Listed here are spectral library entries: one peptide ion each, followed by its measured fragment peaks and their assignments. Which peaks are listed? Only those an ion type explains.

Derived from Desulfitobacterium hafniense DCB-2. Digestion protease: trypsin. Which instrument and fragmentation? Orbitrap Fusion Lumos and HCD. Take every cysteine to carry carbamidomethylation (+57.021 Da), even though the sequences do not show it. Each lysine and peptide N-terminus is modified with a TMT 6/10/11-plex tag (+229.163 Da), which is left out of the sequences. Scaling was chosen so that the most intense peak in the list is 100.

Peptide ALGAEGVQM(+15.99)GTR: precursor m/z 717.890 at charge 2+
[175.120, 12] <y(1)> / [230.172, 24] <tag ion> / [273.215, 9] <a(1)> / [301.210, 19] <b(1)> / [414.297, 6] <b(2)>
[471.317, 6] <b(3)> / [542.355, 5] <b(4)> / [671.398, 12] <b(5)> / [685.889, 100] <p-64^2> / [700.378, 10] <y(7)-64>
[728.420, 17] <b(6)> / [799.495, 9] <a(7)> / [827.492, 9] <b(7)> / [955.549, 5] <b(8)> / [957.482, 11] <y(10)-64>
[1070.568, 19] <y(11)-64> / [1141.602, 7] <b(10)-18>
Match confidence: very high

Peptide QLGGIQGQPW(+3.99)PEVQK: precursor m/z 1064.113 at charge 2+
[186.089, 5] <internal QG> / [199.109, 4] <internal PE-28> / [227.104, 19] <internal PE> / [228.136, 5] <internal VQ> / [230.172, 100] <tag ion>
[288.137, 26] <internal PW(+3.99)> / [314.149, 7] <internal QGQ> / [326.174, 10] <internal PEV> / [330.237, 32] <a(1)> / [358.232, 83] <b(1)>
[376.279, 41] <y(1)> / [443.323, 10] <a(2)> / [454.233, 5] <internal PEVQ> / [471.317, 30] <b(2)> / [486.328, 3] <y(2)-18>
[487.312, 7] <y(2)-17> / [504.339, 36] <y(2)> / [514.234, 6] <internal PW(+3.99)PE> / [528.339, 24] <b(3)> / [557.366, 6] <a(4)>
[585.361, 60] <b(4)> / [603.408, 29] <y(3)> / [670.451, 33] <a(5)> / [698.446, 35] <b(5)> / [732.451, 5] <y(4)>
[798.511, 8] <a(6)> / [812.483, 4] <y(5)-17> / [826.505, 31] <b(6)> / [829.505, 79] <y(5)> / [883.528, 25] <b(7)>
[983.592, 18] <a(8)> / [994.564, 6] <b(8)-17> / [1002.554, 13] <y(6)-17> / [1003.557, 13] <y(6)-17+i> / [1011.587, 40] <b(8)>
[1019.582, 6] <y(6)> / [1108.642, 4] <b(9)> / [1116.634, 32] <y(7)> / [1117.638, 38] <y(7)+i> / [1298.715, 5] <b(10)>
[1299.718, 8] <b(10)+i> / [1301.715, 4] <y(9)>
Match confidence: high

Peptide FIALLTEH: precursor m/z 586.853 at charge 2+
[102.056, 4] <immonium E> / [110.072, 49] <immonium H> / [120.082, 19] <immonium F> / [156.078, 100] <y(1)> / [230.172, 41] <tag ion>
[267.111, 21] <y(2)-18> / [285.122, 6] <y(2)> / [298.215, 2] <internal IAL> / [349.247, 11] <a(1)> / [377.242, 31] <b(1)>
[386.171, 8] <y(3)> / [462.332, 8] <a(2)> / [490.327, 38] <b(2)> / [533.370, 7] <a(3)> / [561.365, 83] <b(3)>
[646.454, 10] <a(4)> / [674.449, 78] <b(4)> / [787.533, 27] <b(5)> / [870.571, 11] <b(6)-18> / [888.583, 8] <b(6)>
[1017.626, 3] <b(7)>
Match confidence: very high

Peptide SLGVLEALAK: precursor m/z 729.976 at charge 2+
[230.172, 100] <tag ion> / [243.136, 6] <internal LE> / [270.183, 5] <internal LGV> / [289.210, 19] <a(1)> / [314.173, 6] <internal LEA>
[317.205, 60] <b(1)> / [376.279, 48] <y(1)> / [402.295, 18] <a(2)> / [412.280, 6] <b(2)-18> / [430.290, 30] <b(2)>
[447.317, 54] <y(2)> / [459.317, 3] <a(3)> / [487.312, 75] <b(3)> / [558.386, 39] <a(4)> / [560.402, 32] <y(3)>
[586.381, 71] <b(4)> / [631.440, 47] <y(4)> / [671.471, 8] <a(5)> / [699.466, 47] <b(5)> / [720.969, 13] <p-18^2>
[742.472, 5] <y(5)-18> / [760.482, 38] <y(5)> / [800.512, 11] <a(6)> / [810.498, 3] <b(6)-18> / [828.510, 78] <b(6)>
[871.550, 6] <a(7)> / [873.568, 49] <y(6)> / [881.537, 3] <b(7)-18> / [899.547, 73] <b(7)> / [972.638, 10] <y(7)>
[984.633, 6] <a(8)> / [994.626, 3] <b(8)-18> / [1012.632, 48] <b(8)> / [1029.658, 33] <y(8)> / [1065.658, 3] <b(9)-18>
[1083.669, 22] <b(9)> / [1142.744, 21] <y(9)>
Match confidence: very high

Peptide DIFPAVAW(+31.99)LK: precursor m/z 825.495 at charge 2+
[141.104, 4] <internal PA-28> / [169.099, 12] <internal PA> / [230.172, 58] <tag ion> / [268.168, 11] <internal PAV> / [345.201, 100] <b(1)>
[376.280, 22] <y(1)> / [430.291, 36] <a(2)> / [458.286, 62] <b(2)> / [489.365, 13] <y(2)> / [557.277, 6] <internal PAVAW(+31.99)>
[577.359, 18] <a(3)> / [605.355, 58] <b(3)> / [690.410, 29] <y(3)-17> / [702.410, 7] <b(4)> / [707.438, 15] <y(3)>
[773.446, 28] <b(5)> / [778.473, 35] <y(4)> / [844.521, 7] <a(6)> / [872.514, 14] <b(6)> / [877.543, 12] <y(5)>
[943.553, 7] <b(7)> / [948.575, 11] <y(6)> / [1045.633, 64] <y(7)> / [1161.619, 9] <b(8)> / [1192.705, 22] <y(8)>
Match confidence: high